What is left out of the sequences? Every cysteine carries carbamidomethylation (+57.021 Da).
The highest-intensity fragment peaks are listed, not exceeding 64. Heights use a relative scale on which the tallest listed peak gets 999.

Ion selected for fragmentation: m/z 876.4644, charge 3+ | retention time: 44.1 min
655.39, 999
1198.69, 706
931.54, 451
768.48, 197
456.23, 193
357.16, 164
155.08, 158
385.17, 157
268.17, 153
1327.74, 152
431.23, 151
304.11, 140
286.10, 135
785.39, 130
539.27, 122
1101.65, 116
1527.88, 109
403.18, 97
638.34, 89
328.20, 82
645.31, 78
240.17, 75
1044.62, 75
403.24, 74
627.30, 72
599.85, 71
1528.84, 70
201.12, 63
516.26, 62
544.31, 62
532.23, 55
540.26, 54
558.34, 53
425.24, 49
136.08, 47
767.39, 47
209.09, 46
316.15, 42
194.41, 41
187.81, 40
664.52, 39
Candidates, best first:
1. SDTVLEPGMAVTVEPGIYIPGIGGVR	high
Precursor mass error: +1.4 ppm
Bonds covered: 11 of 25
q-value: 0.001
Measured neutral mass: 2626.371 Da
Ion assignments: 136.08 -> imm(Y), 155.08 -> internal PG, 201.12 -> internal TV, 268.17 -> internal PGI, 286.10 -> b3-H2O, 304.11 -> b3, 316.15 -> internal DTV, 328.20 -> y7++, 357.16 -> internal PGMA, 385.17 -> b4-H2O, 403.18 -> b4, 431.23 -> internal PGIY, 456.23 -> internal PGMAV, 544.31 -> internal PGIYI, 558.34 -> y6, 599.85 -> y12++, 627.30 -> b6-H2O, 645.31 -> b6, 655.39 -> y7, 768.48 -> y8, 931.54 -> y9, 1044.62 -> y10, 1101.65 -> y11, 1198.69 -> y12, 1327.74 -> y13

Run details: Digestion of the proteins employed trypsin. The peptide ions were fragmented by HCD; the mass spectrometer was Q Exactive HF.